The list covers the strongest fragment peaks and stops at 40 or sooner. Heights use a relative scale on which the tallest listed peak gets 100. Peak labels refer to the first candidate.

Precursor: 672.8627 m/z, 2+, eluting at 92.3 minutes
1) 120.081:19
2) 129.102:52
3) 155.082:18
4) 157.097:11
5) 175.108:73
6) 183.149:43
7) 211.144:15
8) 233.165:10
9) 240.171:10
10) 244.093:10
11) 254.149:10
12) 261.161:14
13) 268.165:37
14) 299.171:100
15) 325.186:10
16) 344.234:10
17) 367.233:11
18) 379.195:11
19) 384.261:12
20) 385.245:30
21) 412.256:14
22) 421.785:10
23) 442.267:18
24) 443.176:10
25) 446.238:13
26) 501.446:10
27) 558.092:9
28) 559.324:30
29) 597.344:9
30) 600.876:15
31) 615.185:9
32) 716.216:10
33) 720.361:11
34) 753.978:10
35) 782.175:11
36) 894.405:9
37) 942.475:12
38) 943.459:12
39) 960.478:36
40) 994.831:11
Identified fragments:
y2 175.108
y4 385.245
y5 442.267
b3 299.171
b4 412.256
b5 559.324
b9 960.478
y2-H2O 157.097
y4-H2O 367.233
b9-H2O 942.475
b9-NH3 943.459
a4 384.261
int(GP) 155.082
int(PL-CO) 183.149
int(PL) 211.144
int(LF-CO) 233.165
int(NE) 244.093
int(LF) 261.161
int(GPL) 268.165
int(GPLG) 325.186
int(GQLF) 446.238
imm F 120.081
Candidates:
1) LGQLFTNEGPLGV (secure)
Modifications: none
Elemental formula: C61H97N15O19
Monoisotopic mass: 1343.7085 Da
Error: +1.7 ppm
Bonds covered: 6 of 12
Protein match: non-specific serine/threonine protein kinase (THSYN_14105, A0A2K8U8T5)
Organism: Candidatus Thiodictyon
Neutral mass: 1343.711 Da
Order taken from the database: L1-Q3, T6-E8, P10-L11, G12-V13

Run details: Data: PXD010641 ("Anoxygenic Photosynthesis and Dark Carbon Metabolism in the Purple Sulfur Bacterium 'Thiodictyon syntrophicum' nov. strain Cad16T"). Material from Candidatus Thiodictyon syntrophicum str. Cad16 was analysed. Sample details: strain: Cad16T; genome: GCA_002813775.1; material: cells from in situ dialysis bag culture; medium: autotrophic Pfennig's medium II; setting: Lake Cadagno chemocline, in situ. The peptides come from proteins digested with trypsin. Fragmentation: HCD; instrument: Q Exactive.